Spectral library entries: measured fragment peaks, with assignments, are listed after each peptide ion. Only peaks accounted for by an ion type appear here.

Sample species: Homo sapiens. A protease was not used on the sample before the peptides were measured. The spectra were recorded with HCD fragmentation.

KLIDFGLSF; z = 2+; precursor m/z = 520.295
120.081, 930 "immonium F"
166.086, 1000 "y1+"
214.192, 87 "a2+"
235.107, 125 "y2-H2O+"
242.188, 80 "b2+"
253.118, 534 "y2+"
320.123, 195 "int. DFG"
327.274, 49 "a3+"
337.261, 61 "b3-H2O+"
342.203, 88 "int. LID"
355.270, 147 "b3+"
376.188, 31 "int. IDF"
405.215, 81 "y4-H2O+"
433.210, 153 "int. IDFG"
452.289, 46 "b4-H2O+"
470.298, 129 "b4+"
589.376, 51 "a5+"
617.367, 45 "b5+"
656.378, 45 "b6-H2O+"
674.388, 284 "b6+"
759.477, 141 "a7+"
787.466, 122 "b7+"
Posterior probability: 0.99

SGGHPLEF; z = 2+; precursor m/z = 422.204
110.071, 161 "immonium H"
120.081, 1000 "immonium F"
166.086, 565 "y1+"
184.073, 86 "b3-H2O+"
277.120, 147 "y2-H2O+"
311.147, 247 "a4+"
339.140, 381 "b4+"
340.187, 71 "int. PLE"
436.196, 173 "b5+"
521.281, 188 "a6+"
549.277, 259 "b6+"
650.325, 115 "a7+"
678.315, 170 "b7+"
Posterior probability: 0.95